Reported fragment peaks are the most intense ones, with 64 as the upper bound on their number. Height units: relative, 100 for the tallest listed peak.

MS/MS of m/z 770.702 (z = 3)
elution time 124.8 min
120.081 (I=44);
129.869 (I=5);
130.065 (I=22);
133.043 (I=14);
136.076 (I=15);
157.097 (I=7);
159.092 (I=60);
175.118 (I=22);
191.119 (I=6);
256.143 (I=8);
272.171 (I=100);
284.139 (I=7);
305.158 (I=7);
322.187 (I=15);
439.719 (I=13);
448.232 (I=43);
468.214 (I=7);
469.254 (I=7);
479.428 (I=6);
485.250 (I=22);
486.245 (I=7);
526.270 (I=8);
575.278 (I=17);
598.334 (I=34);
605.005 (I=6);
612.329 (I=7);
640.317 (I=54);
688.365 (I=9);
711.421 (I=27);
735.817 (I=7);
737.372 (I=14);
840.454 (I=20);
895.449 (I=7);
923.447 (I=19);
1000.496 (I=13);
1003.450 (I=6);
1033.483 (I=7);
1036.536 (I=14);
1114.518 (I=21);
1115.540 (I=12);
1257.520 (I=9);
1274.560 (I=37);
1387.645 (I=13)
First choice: AFLHGNPWLC(+57.02)NC(+57.02)EILYFR [99%]
Mods: carbamidomethylation on C10 and carbamidomethylation on C12
Backbone bonds with an ion: 14 of 17
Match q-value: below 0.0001
From protein: Platelet glycoprotein Ib alpha chain (GP1BA, P07359)
Neutral mass: 2309.084 Da
Termini: one end was not made by the enzyme
Peaks accounted for: 120.081 -> imm F | 133.043 -> imm C(cam) | 136.076 -> imm Y | 159.092 -> imm W | 175.118 -> y1 | 191.119 -> a2 | 256.143 -> internal-PW-CO | 284.139 -> internal-PW | 305.158 -> y2-NH3 | 322.187 -> y2 | 469.254 -> b4 | 485.250 -> y3 | 526.270 -> b5 | 598.334 -> y4 | 640.317 -> b6 | 711.421 -> y5 | 735.817 -> b12²⁺ | 737.372 -> b7 | 840.454 -> y6 | 895.449 -> a8 | 923.447 -> b8 | 1000.496 -> y7 | 1036.536 -> b9 | 1114.518 -> y8 | 1257.520 -> y9-NH3 | 1274.560 -> y9 | 1387.645 -> y10

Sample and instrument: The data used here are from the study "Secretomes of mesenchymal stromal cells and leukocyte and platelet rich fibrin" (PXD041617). The biological source of the sample is Homo sapiens. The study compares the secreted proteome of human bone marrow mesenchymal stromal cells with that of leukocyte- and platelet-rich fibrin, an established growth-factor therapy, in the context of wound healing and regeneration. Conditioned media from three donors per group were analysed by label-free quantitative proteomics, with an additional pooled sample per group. Sample details: material: L-PRF conditioned medium; extract: conditioned medium, 3 kDa ultrafiltration. Cleaved with trypsin. Instrument = LTQ Orbitrap Elite; fragmentation = HCD.